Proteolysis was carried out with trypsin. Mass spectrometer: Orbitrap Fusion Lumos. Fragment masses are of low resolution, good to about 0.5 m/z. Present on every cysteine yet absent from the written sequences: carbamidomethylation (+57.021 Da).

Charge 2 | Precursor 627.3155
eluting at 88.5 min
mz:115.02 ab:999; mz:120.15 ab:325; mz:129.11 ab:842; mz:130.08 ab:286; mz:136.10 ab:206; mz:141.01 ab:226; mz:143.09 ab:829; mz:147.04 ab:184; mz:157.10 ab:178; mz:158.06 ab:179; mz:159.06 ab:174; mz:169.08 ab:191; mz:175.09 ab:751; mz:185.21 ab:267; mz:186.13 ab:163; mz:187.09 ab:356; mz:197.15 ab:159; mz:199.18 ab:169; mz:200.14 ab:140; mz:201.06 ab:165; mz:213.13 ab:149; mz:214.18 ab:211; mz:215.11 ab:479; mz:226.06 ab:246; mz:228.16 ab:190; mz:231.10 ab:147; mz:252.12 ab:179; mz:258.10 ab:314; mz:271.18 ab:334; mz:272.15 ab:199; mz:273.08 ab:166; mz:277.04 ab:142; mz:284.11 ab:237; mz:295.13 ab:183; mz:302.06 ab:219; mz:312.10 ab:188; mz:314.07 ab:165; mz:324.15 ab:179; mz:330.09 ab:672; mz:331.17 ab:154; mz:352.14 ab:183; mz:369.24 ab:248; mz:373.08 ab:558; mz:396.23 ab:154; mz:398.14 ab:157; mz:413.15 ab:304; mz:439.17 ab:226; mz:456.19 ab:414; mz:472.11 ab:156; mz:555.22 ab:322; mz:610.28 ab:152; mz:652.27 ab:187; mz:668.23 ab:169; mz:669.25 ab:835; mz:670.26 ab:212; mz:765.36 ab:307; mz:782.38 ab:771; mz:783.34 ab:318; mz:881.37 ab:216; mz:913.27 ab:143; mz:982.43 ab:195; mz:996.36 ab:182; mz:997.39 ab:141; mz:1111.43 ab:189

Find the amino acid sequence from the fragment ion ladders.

The uncharged mass of the precursor at m/z 627.3155 (2+) is 1252.616 Da.

Stepping through the y ions from the C-terminus, beginning from water plus a proton (19.018):
y1 175.09: +156.07 = R
y2 312.10: +137.01 = H
y3 369.24: +57.14 = G
y4 456.19: +86.95 = S
y5 555.22: +99.03 = V
y6 669.25: +114.03 = N
y7 782.38: +113.13 = L/I
y8 881.37: +98.99 = V
y9 996.36: +114.99 = D
y10 1111.43: +115.07 = D
From the final y ion to the full peptide (MH+): 142.19 = maybe A + A

For the b series, read from the N-terminus and start from a proton (1.007):
b? 143.09: +142.08 = maybe A + A
b? 258.10: +115.01 = D
b? 373.08: +114.98 = D
b? 472.11: +99.03 = V

Reading, N- to C-terminus: <gap 142.08>DDVLNVSGHR (unresolved stretches are given as masses). Mass does not tell L from I, so L stands for either.

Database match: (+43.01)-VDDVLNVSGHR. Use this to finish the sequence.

(+43.01)-V weighs 142.074, for the gap of 142.08.
The whole peptide comes to 1252.616 Da, against 1252.616 measured.

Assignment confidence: 0.90
Peak assignments: a1 at 115.02, b1 at 143.09, y1-H2O at 157.10, y1-NH3 at 158.06, y1 at 175.09, b2 at 258.10, y2-NH3 at 295.13, y2 at 312.10, y3-NH3 at 352.14, y3 at 369.24, b3 at 373.08, y4-NH3 at 439.17, y4 at 456.19, b4 at 472.11, y5 at 555.22, y6-NH3 at 652.27, y6 at 669.25, y6 iso1 at 670.26, y7 at 782.38, y7 iso1 at 783.34, y8 at 881.37, y9 at 996.36, y9 iso1 at 997.39, y10 at 1111.43